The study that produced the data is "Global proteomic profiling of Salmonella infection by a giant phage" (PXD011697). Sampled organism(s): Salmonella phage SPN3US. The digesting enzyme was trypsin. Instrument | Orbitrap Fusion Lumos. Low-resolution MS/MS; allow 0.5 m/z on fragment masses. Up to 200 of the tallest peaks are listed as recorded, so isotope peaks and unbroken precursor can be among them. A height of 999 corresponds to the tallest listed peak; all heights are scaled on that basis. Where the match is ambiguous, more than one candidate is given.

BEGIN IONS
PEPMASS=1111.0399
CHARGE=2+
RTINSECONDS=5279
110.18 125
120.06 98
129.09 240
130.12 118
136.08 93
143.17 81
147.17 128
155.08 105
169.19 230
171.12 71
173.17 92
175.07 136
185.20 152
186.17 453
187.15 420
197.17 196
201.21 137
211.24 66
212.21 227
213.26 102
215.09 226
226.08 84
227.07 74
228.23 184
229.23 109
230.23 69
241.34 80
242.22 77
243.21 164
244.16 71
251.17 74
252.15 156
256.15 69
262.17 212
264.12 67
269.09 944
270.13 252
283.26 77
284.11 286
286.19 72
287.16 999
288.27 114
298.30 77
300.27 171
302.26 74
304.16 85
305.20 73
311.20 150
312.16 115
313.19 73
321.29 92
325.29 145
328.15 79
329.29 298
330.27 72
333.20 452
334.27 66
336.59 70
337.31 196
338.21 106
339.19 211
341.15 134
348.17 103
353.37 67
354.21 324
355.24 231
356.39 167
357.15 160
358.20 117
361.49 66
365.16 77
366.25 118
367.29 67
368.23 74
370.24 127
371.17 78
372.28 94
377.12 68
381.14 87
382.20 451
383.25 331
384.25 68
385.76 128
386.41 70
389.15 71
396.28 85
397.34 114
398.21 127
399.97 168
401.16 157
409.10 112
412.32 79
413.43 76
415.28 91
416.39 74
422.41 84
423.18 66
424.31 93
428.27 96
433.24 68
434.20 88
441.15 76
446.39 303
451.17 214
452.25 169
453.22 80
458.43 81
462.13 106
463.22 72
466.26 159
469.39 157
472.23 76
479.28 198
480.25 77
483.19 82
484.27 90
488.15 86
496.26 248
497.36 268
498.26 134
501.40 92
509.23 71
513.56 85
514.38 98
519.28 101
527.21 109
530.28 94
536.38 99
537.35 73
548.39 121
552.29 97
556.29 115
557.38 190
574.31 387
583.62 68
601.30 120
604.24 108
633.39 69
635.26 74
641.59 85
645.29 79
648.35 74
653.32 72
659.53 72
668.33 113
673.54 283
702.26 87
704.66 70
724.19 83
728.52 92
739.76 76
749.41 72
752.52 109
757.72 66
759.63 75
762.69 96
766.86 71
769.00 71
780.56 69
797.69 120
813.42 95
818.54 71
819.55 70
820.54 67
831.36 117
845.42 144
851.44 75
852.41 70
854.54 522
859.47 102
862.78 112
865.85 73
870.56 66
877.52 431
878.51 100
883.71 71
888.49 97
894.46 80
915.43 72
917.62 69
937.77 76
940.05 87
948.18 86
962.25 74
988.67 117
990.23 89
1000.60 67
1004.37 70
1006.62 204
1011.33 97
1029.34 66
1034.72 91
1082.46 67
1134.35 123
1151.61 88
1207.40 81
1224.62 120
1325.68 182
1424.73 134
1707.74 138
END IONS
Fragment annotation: 147.17 -> y1 | 262.17 -> y2 | 333.20 -> y3 | 446.39 -> y4 | 574.31 -> y5 | 673.54 -> y6 | 820.54 -> y7 | 877.52 -> y8 | 1006.62 -> y9 | 1224.62 -> y10 | 1325.68 -> y11 | 1424.73 -> y12 | 1707.74 -> y15 | 854.54 -> y15^2+ | 186.17 -> b2 | 287.16 -> b3 | 514.38 -> b5 | 668.33 -> b7 | 428.27 -> y4-18 | 859.47 -> y8-18 | 169.19 -> b2-17 | 269.09 -> b3-18 | 382.20 -> b4-18 | 496.26 -> b5-18 | 497.36 -> b5-17 | 372.28 -> a4 | 120.06 -> F immonium
Top candidate: GQTINPGEVTW[Dioxidation]EGFVQLADK, 90%
Formula: C98H149N25O34
Theoretical neutral mass: 2220.0699 Da
Precursor mass error: -2.1 ppm
Intensity explained: 29%
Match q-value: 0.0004
Source protein: Uncharacterized protein (SPN3US_0201, G5DEU4)
Location: 231-250
Order not fixed by the main ion series: G1-Q2, I4-N5, P6-G7